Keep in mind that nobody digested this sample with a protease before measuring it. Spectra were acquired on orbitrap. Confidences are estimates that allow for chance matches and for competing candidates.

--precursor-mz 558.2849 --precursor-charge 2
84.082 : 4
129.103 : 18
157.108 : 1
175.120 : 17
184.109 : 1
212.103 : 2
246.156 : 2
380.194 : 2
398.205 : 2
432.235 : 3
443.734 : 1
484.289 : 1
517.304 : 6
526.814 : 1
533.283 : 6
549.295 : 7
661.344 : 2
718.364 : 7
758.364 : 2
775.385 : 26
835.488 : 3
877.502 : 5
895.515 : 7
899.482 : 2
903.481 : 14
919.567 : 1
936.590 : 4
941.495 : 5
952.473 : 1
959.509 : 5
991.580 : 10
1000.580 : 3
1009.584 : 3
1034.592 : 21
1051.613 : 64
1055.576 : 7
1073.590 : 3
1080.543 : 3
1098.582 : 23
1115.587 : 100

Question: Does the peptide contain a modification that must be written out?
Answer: Yes, it is modified: cyclisation to pyroglutamate on the N-terminus.

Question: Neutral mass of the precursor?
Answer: 1114.555 Da = 2 × (m/z − 1.00728).

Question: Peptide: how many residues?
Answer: A total of 10 residues.

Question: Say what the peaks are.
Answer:
- 175.120: y1
- 246.156: y2
- 432.235: y3
- 533.283: y4
- 661.344: y5
- 718.364: y6
- 775.385: y7
- 903.481: y8
- 398.205: b4
- 157.108: y1-H2O
- 758.364: y7-NH3
- 443.734: y8-NH3^2
- 380.194: b4-H2O
- 84.082: Imm-K-NH3

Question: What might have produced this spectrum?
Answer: (-17.03)-QTKGGQTWAR (prob. 99%)

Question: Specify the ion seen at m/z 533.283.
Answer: The ion observed at m/z 533.283 is y4. It represents the last 4 residues (TWAR), charge 1+.

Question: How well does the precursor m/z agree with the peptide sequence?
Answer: The error is +2.9 ppm, given a calculated m/z of 558.2833.

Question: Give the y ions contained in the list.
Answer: y1, y2, y3, y4, y5, y6, y7 and y8.